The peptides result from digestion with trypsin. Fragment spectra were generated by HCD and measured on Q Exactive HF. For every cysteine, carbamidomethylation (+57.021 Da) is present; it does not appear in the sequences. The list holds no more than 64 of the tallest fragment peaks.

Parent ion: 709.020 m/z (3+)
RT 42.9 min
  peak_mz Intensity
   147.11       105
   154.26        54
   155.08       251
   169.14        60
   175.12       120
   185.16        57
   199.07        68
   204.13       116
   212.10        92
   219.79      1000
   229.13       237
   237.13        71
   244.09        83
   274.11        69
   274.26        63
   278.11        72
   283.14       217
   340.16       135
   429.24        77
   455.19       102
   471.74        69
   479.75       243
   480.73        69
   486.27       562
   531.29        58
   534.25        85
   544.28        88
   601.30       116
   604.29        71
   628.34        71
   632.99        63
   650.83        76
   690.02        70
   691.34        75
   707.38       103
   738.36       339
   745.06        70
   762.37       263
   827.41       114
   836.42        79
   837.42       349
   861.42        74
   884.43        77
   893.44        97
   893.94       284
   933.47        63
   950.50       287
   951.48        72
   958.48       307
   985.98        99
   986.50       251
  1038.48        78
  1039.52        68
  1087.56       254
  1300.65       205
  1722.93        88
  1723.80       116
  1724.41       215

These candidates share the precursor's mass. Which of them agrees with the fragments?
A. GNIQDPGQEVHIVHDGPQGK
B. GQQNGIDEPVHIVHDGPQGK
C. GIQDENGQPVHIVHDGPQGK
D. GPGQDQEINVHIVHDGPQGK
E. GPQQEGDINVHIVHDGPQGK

Option D, GPGQDQEINVHIVHDGPQGK.

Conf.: secure
Ions assigned: 147.11 = y1+, 155.08 = b2+, 204.13 = y2+, 212.10 = b3+, 237.13 = internal-VH, 244.09 = internal-QD, 283.14 = internal-PGQ, 340.16 = b4+, 429.24 = y4+, 455.19 = b5+, 486.27 = y5+, 544.28 = y10++, 601.30 = y6+, 650.83 = y12++, 707.38 = y13++, 738.36 = y7+, 837.42 = y8+, 884.43 = y16-H2O++, 893.44 = y16++, 933.47 = y9-NH3+, 950.50 = y9+, 985.98 = y18++, 1038.48 = b10+, 1087.56 = y10+